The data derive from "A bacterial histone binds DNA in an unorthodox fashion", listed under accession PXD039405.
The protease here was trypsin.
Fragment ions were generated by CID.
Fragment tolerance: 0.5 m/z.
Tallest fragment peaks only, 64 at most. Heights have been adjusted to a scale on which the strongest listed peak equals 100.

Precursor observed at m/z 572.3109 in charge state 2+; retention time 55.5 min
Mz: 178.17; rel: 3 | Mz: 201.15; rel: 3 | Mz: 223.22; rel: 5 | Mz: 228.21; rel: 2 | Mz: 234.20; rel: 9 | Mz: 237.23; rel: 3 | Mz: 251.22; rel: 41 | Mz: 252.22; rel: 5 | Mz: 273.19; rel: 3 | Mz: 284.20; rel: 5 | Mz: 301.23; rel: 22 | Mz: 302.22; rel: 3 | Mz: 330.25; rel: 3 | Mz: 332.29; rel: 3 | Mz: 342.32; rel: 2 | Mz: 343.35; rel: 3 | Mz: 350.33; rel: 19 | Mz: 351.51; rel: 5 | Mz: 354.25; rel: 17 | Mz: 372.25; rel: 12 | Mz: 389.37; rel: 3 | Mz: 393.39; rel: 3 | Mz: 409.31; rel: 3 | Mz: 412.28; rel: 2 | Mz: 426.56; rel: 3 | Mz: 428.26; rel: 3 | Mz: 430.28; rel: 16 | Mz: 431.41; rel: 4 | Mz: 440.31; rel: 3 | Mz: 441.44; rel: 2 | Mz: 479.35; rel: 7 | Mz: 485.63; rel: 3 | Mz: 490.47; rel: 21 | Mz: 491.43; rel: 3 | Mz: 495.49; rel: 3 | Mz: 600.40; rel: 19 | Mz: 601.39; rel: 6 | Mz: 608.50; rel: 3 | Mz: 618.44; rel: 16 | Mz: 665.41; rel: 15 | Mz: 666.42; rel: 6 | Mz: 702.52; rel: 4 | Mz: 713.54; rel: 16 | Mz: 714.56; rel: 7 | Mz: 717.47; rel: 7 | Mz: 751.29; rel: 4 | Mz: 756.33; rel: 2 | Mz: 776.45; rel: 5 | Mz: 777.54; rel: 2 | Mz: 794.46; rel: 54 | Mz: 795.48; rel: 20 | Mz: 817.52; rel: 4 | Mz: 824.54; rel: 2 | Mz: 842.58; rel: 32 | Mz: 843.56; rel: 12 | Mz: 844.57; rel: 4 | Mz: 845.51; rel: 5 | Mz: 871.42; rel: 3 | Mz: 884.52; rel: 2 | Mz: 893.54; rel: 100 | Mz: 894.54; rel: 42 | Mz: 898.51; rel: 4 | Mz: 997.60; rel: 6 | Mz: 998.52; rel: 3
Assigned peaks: 393.39 [y3 +FVK] | 608.50 [y5 +NT] | 665.41 [y6 +G] | 794.46 [y7 +E] | 893.54 [y8 +V] | 251.22 [b2 +LH] | 350.33 [b3 +V] | 479.35 [b4 +E] | 898.51 [b8] | 997.60 [b9 +V] | 228.21 [y2-H2O] | 776.45 [y7-H2O] | 234.20 [b2-NH3] | 332.29 [b3-H2O] | 490.47 [b9-H2O++] | 223.22 [a2] | 351.51 [b3 M+1] | 666.42 [y6 M+1] | 795.48 [y7 M+1] | 894.54 [y8 M+1] | 998.52 [b9 M+1]
Candidate: LHVEGNTFVK, probability 0.99
PTMs: none
Formula: C52H82N14O15
Monoisotopic mass: 1142.6084 Da
Explained intensity: 57%
Cleavages seen: 7 of 9
From protein: Cell wall surface anchor family protein (Bd1712, Q6MMC4)
Position in protein: 1143-1152
Neutral mass: 1142.607 Da
Stretches of unproven order: L1-H2, N6-T7